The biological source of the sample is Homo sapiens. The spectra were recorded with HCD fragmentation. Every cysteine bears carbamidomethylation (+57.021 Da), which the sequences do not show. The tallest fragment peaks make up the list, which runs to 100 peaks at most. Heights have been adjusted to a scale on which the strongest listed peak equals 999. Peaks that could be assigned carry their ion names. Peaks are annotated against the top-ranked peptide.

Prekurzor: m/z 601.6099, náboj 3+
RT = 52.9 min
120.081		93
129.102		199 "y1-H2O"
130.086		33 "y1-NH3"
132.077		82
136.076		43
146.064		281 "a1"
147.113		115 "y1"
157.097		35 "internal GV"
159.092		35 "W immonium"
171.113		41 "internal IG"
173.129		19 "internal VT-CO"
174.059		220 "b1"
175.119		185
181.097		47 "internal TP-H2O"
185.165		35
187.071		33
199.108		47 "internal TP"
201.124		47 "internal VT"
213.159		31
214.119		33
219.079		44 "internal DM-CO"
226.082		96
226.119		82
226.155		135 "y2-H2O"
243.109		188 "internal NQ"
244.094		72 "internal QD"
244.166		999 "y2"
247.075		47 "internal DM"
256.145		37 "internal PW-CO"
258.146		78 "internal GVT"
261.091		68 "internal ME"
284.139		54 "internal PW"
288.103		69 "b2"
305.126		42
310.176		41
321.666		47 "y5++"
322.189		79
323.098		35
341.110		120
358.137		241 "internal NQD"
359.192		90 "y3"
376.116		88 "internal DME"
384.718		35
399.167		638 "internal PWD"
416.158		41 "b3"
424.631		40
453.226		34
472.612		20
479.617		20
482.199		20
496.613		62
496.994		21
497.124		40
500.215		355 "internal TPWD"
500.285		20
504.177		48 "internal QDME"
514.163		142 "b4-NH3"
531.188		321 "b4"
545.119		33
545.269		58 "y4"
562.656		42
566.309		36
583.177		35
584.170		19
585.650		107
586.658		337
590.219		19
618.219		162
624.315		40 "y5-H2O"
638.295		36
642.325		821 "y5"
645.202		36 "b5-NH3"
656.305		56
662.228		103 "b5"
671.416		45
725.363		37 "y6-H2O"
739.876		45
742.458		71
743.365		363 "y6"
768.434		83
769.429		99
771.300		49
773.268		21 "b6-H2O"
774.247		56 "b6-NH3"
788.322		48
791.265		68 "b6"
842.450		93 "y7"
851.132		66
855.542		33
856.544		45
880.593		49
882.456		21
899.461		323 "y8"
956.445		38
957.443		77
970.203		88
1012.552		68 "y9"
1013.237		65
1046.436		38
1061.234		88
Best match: [+42.0106]-MNQDMEIGVTPWDPK 99%
Chemical formula: C78H119N19O26S2 | Theoretical neutral mass: 1801.8015 Da | Precursor mass error: +3.5 ppm | Protein match: G protein-activated inward rectifier potassium channel 4 (KCNJ5, P48544) | Precursor neutral mass: 1801.808 Da